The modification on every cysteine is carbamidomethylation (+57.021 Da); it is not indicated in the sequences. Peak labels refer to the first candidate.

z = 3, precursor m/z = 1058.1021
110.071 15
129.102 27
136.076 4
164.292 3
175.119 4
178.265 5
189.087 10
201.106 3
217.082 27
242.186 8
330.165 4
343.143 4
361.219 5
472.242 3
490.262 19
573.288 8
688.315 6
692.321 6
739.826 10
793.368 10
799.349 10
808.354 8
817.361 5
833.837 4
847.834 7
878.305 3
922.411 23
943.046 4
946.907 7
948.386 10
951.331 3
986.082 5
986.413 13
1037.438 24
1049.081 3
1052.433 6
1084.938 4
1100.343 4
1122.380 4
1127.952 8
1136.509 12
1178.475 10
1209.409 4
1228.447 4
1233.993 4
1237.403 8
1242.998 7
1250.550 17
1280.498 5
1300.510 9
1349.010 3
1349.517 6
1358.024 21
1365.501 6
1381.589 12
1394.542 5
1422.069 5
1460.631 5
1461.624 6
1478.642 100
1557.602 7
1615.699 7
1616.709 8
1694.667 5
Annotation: y(1) = 175.119 | y(3) = 361.219 | y(4) = 490.262 | y(6) = 692.321 | y(7) = 793.368 | y(8) = 922.411 | y(9) = 1037.438 | y(10) = 1136.509 | y(11) = 1250.550 | y(12) = 1381.589 | y(13) = 1478.642 | y(13)^2+ = 739.826 | y(14) = 1615.699 | y(14)^2+ = 808.354 | y(16)^2+ = 946.907 | y(19)^2+ = 1127.952 | y(20)^2+ = 1178.475 | y(21)^2+ = 1242.998 | y(22)^2+ = 1300.510 | y(23)^2+ = 1358.024 | y(24)^2+ = 1422.069 | y(24)^3+ = 948.386 | y(25)^3+ = 986.082 | b(2) = 217.082 | b(3) = 330.165 | b(5) = 573.288 | b(6) = 688.315 | b(7) = 817.361 | b(11) = 1280.498 | b(12) = 1394.542 | b(13) = 1557.602 | b(14) = 1694.667 | b(14)^2+ = 847.834 | y(13)-18 = 1460.631 | y(13)-17 = 1461.624 | y(21)-18^2+ = 1233.993 | y(23)-18^2+ = 1349.010 | y(23)-17^2+ = 1349.517 | b(7)-18 = 799.349 | a(2) = 189.087 | p-17^3+ = 1052.433 | int IK = 242.186 | int PMN = 343.143 | int IKDD = 472.242 | imm(H) = 110.071 | imm(Y) = 136.076 | y(25)^3+ M+1 = 986.413 | y(14) M+1 = 1616.709
ID: SEIKDDETSCDNYHPMNVDETSDEVSR
Confidence: 99%
Modifications: only the fixed ones
Molecular formula: C126H194N36O56S2
Calculated mass: 3171.2881 Da
Mass error: -1.1 ppm
Bond coverage: 21 of 26
From protein: Structural maintenance of chromosomes protein (SMC4, A7A0Z0)
Position in protein: 1160-1186
Species: Saccharomyces cerevisiae
Termini: one end was not made by the enzyme
Residues whose order the peaks leave open: S1-E2, S9-D11, S22-D23, V25-S26

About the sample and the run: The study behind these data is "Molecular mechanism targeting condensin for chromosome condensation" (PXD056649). Source organism: Saccharomyces cerevisiae. The sample: material: recombinant full-length Sgo1 with condensin holo-complex; treatment: BS3 crosslinking; extract: gel band, GluC then trypsin digest. Digestion enzyme: trypsin. What were the spectra measured on? Orbitrap Fusion Lumos.